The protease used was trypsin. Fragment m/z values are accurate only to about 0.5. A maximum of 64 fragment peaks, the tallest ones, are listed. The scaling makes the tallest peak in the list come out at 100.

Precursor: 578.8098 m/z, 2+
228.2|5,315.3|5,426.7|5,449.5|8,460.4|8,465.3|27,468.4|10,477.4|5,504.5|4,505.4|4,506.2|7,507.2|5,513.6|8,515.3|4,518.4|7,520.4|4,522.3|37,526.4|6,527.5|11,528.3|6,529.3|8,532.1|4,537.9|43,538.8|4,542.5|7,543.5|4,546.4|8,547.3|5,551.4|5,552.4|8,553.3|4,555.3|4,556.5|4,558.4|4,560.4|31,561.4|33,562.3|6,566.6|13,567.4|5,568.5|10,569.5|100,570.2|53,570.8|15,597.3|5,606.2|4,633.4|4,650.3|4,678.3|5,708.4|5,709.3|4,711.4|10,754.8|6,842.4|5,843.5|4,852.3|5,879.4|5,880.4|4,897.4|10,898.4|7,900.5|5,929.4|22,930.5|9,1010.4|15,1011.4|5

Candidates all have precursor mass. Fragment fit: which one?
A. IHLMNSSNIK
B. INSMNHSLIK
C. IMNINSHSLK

Answer: B
Matching the b and y ions to the spectrum gives 5 for A, 14 for B and 6 for C.

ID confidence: very high, 99%
Peak labels:
precursor-H2O++: 569.5
y9++: 522.3
b5+: 560.4
y8++: 465.3
y8+: 929.4
b9+: 1010.4
y6+: 711.4
b8+: 897.4
y8+ isotope: 930.5
b8++: 449.5
y4+: 460.4
b8+ isotope: 898.4
y7+: 842.4
y5+: 597.3
b9+ isotope: 1011.4
b8-H2O+: 879.4
b2+: 228.2
y7+ isotope: 843.5